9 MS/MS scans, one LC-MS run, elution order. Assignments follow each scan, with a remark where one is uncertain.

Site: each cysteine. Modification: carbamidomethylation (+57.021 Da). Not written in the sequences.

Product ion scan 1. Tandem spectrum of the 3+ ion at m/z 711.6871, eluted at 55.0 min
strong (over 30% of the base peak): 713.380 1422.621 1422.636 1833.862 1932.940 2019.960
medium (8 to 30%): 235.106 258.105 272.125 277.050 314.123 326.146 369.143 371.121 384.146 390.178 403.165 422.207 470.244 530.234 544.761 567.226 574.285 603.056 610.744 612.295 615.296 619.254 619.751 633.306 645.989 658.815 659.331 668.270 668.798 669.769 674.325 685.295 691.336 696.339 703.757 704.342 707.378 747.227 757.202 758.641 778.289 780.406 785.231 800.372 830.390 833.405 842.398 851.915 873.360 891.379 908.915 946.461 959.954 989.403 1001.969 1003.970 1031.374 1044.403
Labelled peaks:
470.244,y3+ +HWK
704.342,y5+ +YA
946.461,y7+ +EL
1833.862,y14+
1932.940,y15+ +V
2019.960,y16+ +S
658.815,b11++
908.915,y14-NH3++
1001.969,y16-NH3++
ID: LSVDCNLKEQELYAHWK, probability 0.90
Share of listed intensity explained: 29% | Bonds covered: 7 of 16 | Protein: Hypothetical lipoprotein (Fjoh_2069, A5FI75)

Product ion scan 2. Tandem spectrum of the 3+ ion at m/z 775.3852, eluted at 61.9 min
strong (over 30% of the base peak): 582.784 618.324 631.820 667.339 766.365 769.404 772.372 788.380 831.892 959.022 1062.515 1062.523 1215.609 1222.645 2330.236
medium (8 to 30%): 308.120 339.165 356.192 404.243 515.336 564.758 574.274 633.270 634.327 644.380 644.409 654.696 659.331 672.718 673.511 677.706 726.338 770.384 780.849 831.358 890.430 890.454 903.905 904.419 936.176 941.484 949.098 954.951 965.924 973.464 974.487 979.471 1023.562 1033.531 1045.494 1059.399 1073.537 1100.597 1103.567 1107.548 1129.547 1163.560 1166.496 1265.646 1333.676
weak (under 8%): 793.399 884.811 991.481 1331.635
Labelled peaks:
515.336,y4+
644.380,y5+ +E
890.430,y7+ +DM
991.481,y8+ +T
1062.523,y9+ +A
766.365,y15++
793.399,b7+
1163.560,b12+
631.820,b13++ +V
1333.676,b14+ +A
667.339,b14++
973.464,y8-H2O+
1045.494,y9-NH3+
831.892,b17-H2O++
356.192,int(AQGV)
ID: VMIHQPSGGAQGVATDMEINLR, probability 0.90
Share of listed intensity explained: 25% | Bonds covered: 7 of 21 | Protein: ATP-dependent Clp protease proteolytic subunit (clpP, A0A1M6RHV8)

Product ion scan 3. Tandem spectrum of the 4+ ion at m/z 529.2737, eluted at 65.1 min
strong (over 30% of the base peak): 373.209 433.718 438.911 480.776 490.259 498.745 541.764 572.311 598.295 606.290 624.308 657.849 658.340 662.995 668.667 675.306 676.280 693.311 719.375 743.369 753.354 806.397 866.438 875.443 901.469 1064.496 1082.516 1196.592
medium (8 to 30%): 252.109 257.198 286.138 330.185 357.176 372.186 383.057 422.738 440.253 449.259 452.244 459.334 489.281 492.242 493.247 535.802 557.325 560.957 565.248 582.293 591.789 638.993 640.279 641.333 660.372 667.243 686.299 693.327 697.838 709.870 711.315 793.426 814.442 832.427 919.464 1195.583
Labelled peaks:
373.209,y3+ +PEK
624.308,y5+ +NH
753.354,y6+ +E
866.438,y7+ +L
433.718,y7++
1082.516,y9+ +SE
541.764,y9++
1195.583,y10+ +L
598.295,y10++
806.397,b7+
493.247,y4-NH3+
606.290,y5-H2O+
1064.496,y9-H2O+
709.870,y12-H2O++
875.443,y15-NH3++
330.185,b3-H2O+
901.469,b8-H2O+
252.109,int(NH)
357.176,int(DQI)
372.186,int(KDQ)
1196.592,y10+ 13C
ID: ISFSKDQILSELENHPEK, probability 0.90
Share of listed intensity explained: 47% | Bonds covered: 7 of 17 | Protein: Putative cysteine ligase BshC (bshC, A5F9Z4)

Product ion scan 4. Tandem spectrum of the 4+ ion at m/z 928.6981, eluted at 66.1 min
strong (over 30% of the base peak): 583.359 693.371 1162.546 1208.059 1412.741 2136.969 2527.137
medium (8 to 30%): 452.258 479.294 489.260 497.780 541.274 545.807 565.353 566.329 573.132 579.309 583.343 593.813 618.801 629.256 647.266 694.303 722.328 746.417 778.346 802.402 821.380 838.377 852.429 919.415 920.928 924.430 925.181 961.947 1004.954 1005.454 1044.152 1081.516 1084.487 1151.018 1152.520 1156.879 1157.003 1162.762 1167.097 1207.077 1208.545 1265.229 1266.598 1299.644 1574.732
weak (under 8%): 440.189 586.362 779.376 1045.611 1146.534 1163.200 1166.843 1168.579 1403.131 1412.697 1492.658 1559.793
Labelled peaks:
722.328,y11++
1004.954,y16++
2136.969,y17+ +Q
1207.077,y19++ +LY
2527.137,y20+ +N
1081.516,y26+++
583.359,b5+
1299.644,b11+
1412.741,b12+ +L
852.429,b14++ +YQ
778.346,y12-NH3++
452.258,b4-H2O+
565.353,b5-H2O+
566.329,b5-NH3+
1168.579,b10-NH3+
1208.059,b20-NH3++
924.430,parent-NH3++++
440.189,int(PNNN)
1005.454,y16++ 13C
ID: NINKLPNNNYNLYQSSYVEYNWSNNFKNEK, probability 0.90
Share of listed intensity explained: 39% | Bonds covered: 8 of 29 | Protein: Porin (BKM63_10750, A0A1J7CKJ1)

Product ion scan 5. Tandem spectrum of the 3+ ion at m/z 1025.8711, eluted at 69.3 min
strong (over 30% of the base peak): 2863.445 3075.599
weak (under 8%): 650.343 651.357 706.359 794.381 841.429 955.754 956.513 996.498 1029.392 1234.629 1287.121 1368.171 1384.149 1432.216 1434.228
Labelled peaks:
650.343,y12++
1234.629,y24++
2863.445,y28+
1432.216,y28++
3075.599,parent+
ID: IVPPNSNPVSATQSGIVDNTPLQELGGKDK, probability 0.60; alternatively something unlisted, probability 0.40

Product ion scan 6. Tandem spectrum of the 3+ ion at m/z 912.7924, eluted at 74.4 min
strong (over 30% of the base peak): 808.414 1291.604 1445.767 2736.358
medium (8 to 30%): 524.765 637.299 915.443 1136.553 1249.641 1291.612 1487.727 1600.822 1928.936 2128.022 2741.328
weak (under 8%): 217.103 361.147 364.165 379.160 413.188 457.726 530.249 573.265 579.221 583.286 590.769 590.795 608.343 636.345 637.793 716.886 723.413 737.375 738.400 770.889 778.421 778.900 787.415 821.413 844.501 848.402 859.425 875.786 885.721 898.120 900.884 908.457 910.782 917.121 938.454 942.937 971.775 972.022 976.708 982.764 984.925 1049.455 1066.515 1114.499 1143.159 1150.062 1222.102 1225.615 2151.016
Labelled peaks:
608.343,y6+
737.375,y7+ +E
808.414,y8+ +A
1136.553,y11+ +DNV
1249.641,y12+ +I
1445.767,y14+ +PV
787.415,y15++ +Q
636.345,b6+
1291.604,b11+
1487.727,b13+ +PV
1600.822,b14+ +I
915.443,b16++ +DN
1928.936,b17+ +V
1222.102,b23++
778.421,y15-H2O++
778.900,y15-NH3++
530.249,b9-NH3++
573.265,b10-H2O++
637.299,b11-H2O++
637.793,b11-NH3++
2736.358,parent+
361.147,int(TYN-H2O)
379.160,int(TYN)
ID: VHQGITYNYSQPVIDNVAESVAGFK, probability 0.90
Share of listed intensity explained: 66% | Bonds covered: 10 of 24

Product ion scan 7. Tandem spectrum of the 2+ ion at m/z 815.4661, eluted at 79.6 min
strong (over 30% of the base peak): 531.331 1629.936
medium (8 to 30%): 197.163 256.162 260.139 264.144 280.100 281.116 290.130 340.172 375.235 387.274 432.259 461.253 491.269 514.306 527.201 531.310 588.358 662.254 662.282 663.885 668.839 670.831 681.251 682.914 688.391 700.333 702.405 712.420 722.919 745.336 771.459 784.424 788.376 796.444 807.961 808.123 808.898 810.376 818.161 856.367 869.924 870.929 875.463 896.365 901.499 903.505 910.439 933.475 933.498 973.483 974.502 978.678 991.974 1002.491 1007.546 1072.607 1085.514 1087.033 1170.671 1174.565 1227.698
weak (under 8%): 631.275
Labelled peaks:
531.310,y5+
901.499,y8+ +ELQ
1170.671,y11+ +VGI
1227.698,y12+ +G
256.162,b3+ +VGV
ID: VGVFGVGIELQGLVDK, probability 0.90
Share of listed intensity explained: 9% | Bonds covered: 5 of 15

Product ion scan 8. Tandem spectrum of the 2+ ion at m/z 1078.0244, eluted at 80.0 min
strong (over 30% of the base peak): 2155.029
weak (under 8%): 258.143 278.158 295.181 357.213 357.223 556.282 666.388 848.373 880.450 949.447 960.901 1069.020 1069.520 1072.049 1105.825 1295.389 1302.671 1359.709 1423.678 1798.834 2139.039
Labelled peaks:
556.282,y4+
848.373,y6+ +YE
1423.678,y11+
1798.834,y14+ +PYD
949.447,y15++ +V
258.143,b2+ +EK
357.213,b3+ +V
1069.020,parent-H2O++
1069.520,parent-NH3++
2155.029,parent+
ID: EKVPYDSVEFIYEDFFK, probability 0.90
Share of listed intensity explained: 86% | Bonds covered: 5 of 16 | Protein: RagB/SusD domain protein (Fjoh_2044, A5FI96)

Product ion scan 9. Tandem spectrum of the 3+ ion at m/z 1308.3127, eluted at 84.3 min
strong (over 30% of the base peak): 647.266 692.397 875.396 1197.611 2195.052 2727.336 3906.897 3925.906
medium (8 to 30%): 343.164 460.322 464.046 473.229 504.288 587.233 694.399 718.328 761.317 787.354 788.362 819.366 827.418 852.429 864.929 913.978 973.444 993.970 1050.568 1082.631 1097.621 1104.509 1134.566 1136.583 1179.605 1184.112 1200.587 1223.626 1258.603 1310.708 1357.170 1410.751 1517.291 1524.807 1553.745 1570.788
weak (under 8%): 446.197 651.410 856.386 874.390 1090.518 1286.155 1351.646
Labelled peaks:
460.322,y4+
692.397,y6+ +TM
1136.583,y10+
1223.626,y11+ +S
2195.052,y20+
473.229,b6+
787.354,b9+ +QDA
874.390,b10+ +S
1197.611,b13+ +PLI
1310.708,b14+ +I
1524.807,b16+ +VD
856.386,b10-H2O+
1179.605,b13-H2O+
343.164,int(NDI)
651.410,int(PLIIVD)
ID: GGGSLTQDASPLIIVDGFPINSMNDISSSDIETMTVLK, probability 0.90
Share of listed intensity explained: 31% | Bonds covered: 11 of 37 | Protein: TonB-linked outer membrane protein, SusC/RagA family (SAMN05444388_103166, A0A1M5KPX7)

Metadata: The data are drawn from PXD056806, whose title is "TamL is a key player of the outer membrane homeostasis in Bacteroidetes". The sample derives from Flavobacterium johnsoniae. Conditions of this sample: medium: CYE medium. Enzyme: trypsin. The instrument used was timsTOF Pro.